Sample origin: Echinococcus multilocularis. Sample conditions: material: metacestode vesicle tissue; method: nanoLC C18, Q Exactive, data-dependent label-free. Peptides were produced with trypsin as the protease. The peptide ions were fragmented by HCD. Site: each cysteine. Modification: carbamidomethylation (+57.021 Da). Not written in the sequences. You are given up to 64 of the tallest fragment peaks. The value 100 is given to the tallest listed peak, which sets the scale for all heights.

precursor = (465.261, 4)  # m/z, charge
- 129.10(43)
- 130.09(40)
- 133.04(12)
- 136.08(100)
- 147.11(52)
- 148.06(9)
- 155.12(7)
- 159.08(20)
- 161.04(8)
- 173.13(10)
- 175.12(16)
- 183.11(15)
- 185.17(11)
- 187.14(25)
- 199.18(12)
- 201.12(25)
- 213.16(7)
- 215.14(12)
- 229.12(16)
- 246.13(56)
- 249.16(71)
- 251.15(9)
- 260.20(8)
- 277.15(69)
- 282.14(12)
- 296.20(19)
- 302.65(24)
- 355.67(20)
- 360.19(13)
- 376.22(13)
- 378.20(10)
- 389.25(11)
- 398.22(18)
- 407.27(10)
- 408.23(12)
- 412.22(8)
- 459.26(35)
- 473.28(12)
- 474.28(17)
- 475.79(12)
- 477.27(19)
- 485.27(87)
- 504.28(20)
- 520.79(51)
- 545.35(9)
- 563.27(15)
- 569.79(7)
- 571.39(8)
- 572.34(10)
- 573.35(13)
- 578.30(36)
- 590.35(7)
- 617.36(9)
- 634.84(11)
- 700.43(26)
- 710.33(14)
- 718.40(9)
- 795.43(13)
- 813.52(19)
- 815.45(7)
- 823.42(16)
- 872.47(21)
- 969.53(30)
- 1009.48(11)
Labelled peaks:
147.11: y1
260.20: y2
407.27: y3
815.45: y6
408.23: y6 2+
872.47: y7
969.53: y8
485.27: y8 2+
520.79: y9 2+
578.30: y10 2+
634.84: y11 2+
277.15: b2
376.22: b3
477.27: b4
590.35: b5
129.10: y1-H2O
130.09: y1-NH3
504.28: y4-H2O
569.79: y10-NH3 2+
459.26: b4-H2O
572.34: b5-H2O
249.16: a2
173.13: internal-VT-CO
183.11: internal-VT-H2O
185.17: internal-LV-CO
187.14: internal-TI-CO
201.12: internal-VT
213.16: internal-LV
215.14: internal-TI
229.12: internal-ID
563.27: internal-PGHRD
710.33: internal-PGHRDF
136.08: immonium Y
Best match: YLVTIIDAPGHRDFIK, 99%
Modifications: none; Elemental formula: C87H136N22O23; Calculated monoisotopic mass: 1857.0149 Da; Measured neutral mass: 1857.015 Da; Order not shown by the fragments: Y1-L2, H11-D13